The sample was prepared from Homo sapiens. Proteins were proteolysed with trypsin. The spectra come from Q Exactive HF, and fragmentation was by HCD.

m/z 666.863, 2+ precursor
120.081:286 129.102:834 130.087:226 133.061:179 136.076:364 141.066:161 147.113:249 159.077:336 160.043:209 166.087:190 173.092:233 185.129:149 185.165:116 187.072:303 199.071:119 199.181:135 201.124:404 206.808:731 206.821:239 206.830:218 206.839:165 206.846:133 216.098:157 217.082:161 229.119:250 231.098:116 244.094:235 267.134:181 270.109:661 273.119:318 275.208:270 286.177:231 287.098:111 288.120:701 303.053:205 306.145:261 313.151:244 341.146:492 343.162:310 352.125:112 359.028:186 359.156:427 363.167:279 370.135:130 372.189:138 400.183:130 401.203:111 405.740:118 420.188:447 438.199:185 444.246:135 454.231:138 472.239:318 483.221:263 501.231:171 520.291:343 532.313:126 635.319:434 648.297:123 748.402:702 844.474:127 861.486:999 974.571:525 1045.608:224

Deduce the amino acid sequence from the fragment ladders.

Charge 2+ and m/z 666.863 put the neutral mass of the precursor at 1331.711 Da.

For the y series, read from the C-terminus and start from water plus a proton (19.018):
y1 147.113: +128.095 = K
y2 275.208: +128.095 = K
y4 520.291: +245.083 = a gap that may be M + N (this step gives no order)
y5 635.319: +115.028 = D
y6 748.402: +113.083 = L/I
y7 861.486: +113.084 = L/I
y8 974.571: +113.085 = L/I
y9 1045.608: +71.037 = A
From the last y ion up to MH+: 287.11 = a gap that may be T + W (this step gives no order)

From a start of one proton (1.007), the b ions read from the N-terminal end:
b 187.072: +186.065 = a gap that may be W, or A + D, or E + G (this step gives no order)
b 288.120: +101.048 = T
b 359.156: +71.036 = A
b 472.239: +113.083 = L/I

Putting the steps together: [186.065]TALLLD[245.083]KK. This is not a full sequence. Leu and Ile weigh the same, so both are written L.

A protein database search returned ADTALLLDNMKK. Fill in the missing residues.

The gap of 186.065 is AD, calculated 186.064.
The gap of 245.083 is NM, calculated 245.083.
Its calculated mass is 1331.712 Da, and the precursor gives 1331.711.

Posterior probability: 99%
Explained peaks: y1-H2O at 129.10, y1-NH3 at 130.09, y1 at 147.11, a2 at 159.08, internal TA at 173.09, internal AL at 185.13, b2 at 187.07, internal DT-H2O at 199.07, internal LD-CO at 201.12, internal DT at 217.08, internal LD at 229.12, b3-H2O at 270.11, y2 at 275.21, internal TAL at 286.18, b3 at 288.12, b4-H2O at 341.15, internal LDN at 343.16, b4 at 359.16, internal DTAL at 401.20, a5 at 444.25, b5-H2O at 454.23, b5 at 472.24, y4 at 520.29, y5 at 635.32, y6 at 748.40, y7 at 861.49, y8 at 974.57, y9 at 1045.61